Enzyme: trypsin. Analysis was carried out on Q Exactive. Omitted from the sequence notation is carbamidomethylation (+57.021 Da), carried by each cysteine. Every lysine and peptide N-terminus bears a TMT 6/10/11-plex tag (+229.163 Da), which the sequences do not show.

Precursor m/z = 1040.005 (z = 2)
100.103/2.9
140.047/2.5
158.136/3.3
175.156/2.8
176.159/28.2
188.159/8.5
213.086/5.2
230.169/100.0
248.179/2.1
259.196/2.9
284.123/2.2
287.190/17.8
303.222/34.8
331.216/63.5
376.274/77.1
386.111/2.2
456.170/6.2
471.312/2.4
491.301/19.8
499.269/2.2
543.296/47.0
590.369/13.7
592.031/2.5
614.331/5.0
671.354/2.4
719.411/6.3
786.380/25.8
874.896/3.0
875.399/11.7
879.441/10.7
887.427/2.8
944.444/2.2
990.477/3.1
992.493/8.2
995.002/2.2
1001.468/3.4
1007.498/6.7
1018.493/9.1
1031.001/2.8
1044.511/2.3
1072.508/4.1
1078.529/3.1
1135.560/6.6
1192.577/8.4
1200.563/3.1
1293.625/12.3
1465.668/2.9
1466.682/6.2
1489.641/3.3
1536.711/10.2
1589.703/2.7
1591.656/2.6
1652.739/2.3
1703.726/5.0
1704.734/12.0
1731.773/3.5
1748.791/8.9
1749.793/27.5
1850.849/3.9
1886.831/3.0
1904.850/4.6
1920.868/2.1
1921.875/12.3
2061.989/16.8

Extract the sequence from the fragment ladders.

Precursor at m/z 1040.005 and 2+, hence neutral mass 2077.995 Da.

For the y series, read from the C-terminus and start from water plus a proton (19.018):
y1 376.274: +357.256 = K(+229.16)
y2 491.301: +115.027 = D
y3 590.369: +99.068 = V
y4 719.411: +129.042 = E
y5 879.441: +160.030 = C(+57.02)
y6 1007.498: +128.057 = Q
y7 1078.529: +71.031 = A
y8 1135.560: +57.031 = G
y9 1192.577: +57.017 = G
y10 1293.625: +101.048 = T
y12 1465.668: +172.043 = a mass that would fit D + G
y13 1536.711: +71.043 = A
y15 1748.791: +212.080 = a mass that would fit D + P
Gap from the last y ion to MH+: 330.21 = T with the terminal +229.16

b ions: N-terminus first, starting mass one proton (1.007):
b1 331.216: +330.209 = T with the terminal +229.16
b3 543.296: +212.080 = a mass that would fit D + P
b4 614.331: +71.035 = A
b5 671.354: +57.023 = G
b6 786.380: +115.026 = D
b7 887.427: +101.047 = T
b8 944.444: +57.017 = G
b9 1001.468: +57.024 = G
b10 1072.508: +71.040 = A
b11 1200.563: +128.055 = Q
b13 1489.641: +289.078 = a mass that would fit C(+57.02) + E
b15 1703.726: +214.085 = a mass that would fit D + V
Delta (MH+ - H2O - last b): 357.27 = K(+229.16)

Result: T(212.080 Da)AGDTGGAQCEVDK, incomplete where a mass is shown.

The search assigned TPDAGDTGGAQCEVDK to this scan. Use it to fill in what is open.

Gap 212.080 -> PD (212.080)
Whole peptide: calculated 2077.999 Da, measured 2077.995.

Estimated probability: 99%
Annotated peaks: 376.274: y(1); 491.301: y(2); 590.369: y(3); 719.411: y(4); 879.441: y(5); 1007.498: y(6); 1078.529: y(7); 1135.560: y(8); 1192.577: y(9); 1293.625: y(10); 1465.668: y(12); 1536.711: y(13); 1748.791: y(15); 874.896: y(15) 2+; 331.216: b(1); 543.296: b(3); 614.331: b(4); 671.354: b(5); 786.380: b(6); 887.427: b(7); 944.444: b(8); 1001.468: b(9); 1072.508: b(10); 1200.563: b(11); 1489.641: b(13); 1703.726: b(15); 990.477: y(6)-NH3; 1731.773: y(15)-NH3; 303.222: a(1); 1044.511: a(10); 1031.001: p-H2O 2+; 213.086: PD internal; 284.123: PDA internal; 456.170: PDAGD internal; 230.169: tag ion